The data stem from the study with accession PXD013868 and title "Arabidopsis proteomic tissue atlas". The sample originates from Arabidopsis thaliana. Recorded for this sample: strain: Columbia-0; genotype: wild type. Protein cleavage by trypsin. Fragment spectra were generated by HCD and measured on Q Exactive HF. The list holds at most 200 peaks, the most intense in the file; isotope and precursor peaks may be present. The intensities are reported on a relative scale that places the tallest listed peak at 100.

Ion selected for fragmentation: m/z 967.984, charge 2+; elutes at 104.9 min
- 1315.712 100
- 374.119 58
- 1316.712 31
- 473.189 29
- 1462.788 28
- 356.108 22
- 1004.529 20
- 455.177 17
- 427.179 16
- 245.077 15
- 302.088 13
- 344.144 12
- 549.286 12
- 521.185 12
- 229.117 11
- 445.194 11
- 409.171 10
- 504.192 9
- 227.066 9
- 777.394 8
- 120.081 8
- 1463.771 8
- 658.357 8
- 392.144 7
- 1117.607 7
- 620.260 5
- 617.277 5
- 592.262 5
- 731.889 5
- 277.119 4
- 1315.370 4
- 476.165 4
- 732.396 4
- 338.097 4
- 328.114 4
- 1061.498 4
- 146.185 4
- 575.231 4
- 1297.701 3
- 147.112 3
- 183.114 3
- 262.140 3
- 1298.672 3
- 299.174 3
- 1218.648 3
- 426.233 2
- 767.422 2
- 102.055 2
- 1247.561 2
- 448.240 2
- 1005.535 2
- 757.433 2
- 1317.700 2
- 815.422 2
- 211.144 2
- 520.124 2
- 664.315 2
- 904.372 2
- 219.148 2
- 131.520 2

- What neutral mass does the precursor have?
  In daltons, 1933.953, from (m/z − 1.00728) × 2.

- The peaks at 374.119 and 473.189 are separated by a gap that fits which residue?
  The interval measures 99.070 and matches valine (V), residue mass 99.068.

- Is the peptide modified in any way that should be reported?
  No, none to report.

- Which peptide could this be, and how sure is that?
  EDEVFPTINILDTSVDK
Reliability: 0.99

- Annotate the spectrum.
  {"1315.712": "y12", "374.119": "b3", "1316.712": "y12 13C", "473.189": "b4", "1462.788": "y13", "356.108": "b3-H2O", "1004.529": "y9", "455.177": "b4-H2O", "245.077": "b2", "344.144": "internal DEV", "549.286": "y5", "229.117": "internal EV", "445.194": "a4", "227.066": "b2-H2O", "777.394": "y7", "120.081": "Imm-F", "658.357": "y12 2+", "1117.607": "y10", "620.260": "b5", "592.262": "a5", "731.889": "y13 2+", "732.396": "y13 2+ 13C", "1297.701": "y12-H2O", "147.112": "y1", "262.140": "y2", "1298.672": "y12-NH3", "1218.648": "y11", "426.233": "internal PTIN", "102.055": "a1", "448.240": "y4", "1005.535": "y9 13C", "664.315": "y6"}

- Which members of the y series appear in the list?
  y1, y2, y4, y5, y6, y7, y9, y10, y11, y12 and y13.

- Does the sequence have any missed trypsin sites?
  Missed sites: 0.